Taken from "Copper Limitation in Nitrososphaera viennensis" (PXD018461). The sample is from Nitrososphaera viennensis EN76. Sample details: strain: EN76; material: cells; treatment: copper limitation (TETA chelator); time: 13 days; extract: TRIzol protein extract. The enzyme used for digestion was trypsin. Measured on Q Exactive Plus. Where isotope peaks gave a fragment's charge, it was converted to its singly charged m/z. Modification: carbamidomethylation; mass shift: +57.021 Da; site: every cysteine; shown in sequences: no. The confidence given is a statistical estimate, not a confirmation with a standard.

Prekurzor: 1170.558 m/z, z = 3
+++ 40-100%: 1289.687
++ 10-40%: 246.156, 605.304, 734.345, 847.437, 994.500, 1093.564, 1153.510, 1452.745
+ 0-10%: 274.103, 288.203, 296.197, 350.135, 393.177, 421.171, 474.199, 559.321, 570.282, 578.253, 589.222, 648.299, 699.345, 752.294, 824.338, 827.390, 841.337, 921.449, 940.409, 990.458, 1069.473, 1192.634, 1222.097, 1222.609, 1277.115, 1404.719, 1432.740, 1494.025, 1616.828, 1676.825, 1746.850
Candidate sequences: {"SEGFADYAVQPESQKQEYYPVVFIEPFDAR": "90%"}
Molecular formula: C162H229N37O51 | Share of listed intensity explained: 79% | Backbone bonds with an ion: 13 of 29 | Observed mass: 3508.652 Da | Residues whose order the peaks leave open: S1-G3, A5-A8, Q10-Y18, P26-D28, A29-R30
Assignments: 246.156 y2; 274.103 b3; 296.197 internal-PVV; 350.135 internal-ADY; 393.177 a4; 421.171 b4; 474.199 b5-H2O; 589.222 b6-H2O; 605.304 y5; 734.345 y6; 752.294 b7-H2O; 841.337 b8; 847.437 y7; 940.409 b9; 994.500 y8; 1093.564 y9; 1192.634 y10; 1277.115 y21-NH3++; 1289.687 y11; 1452.745 y12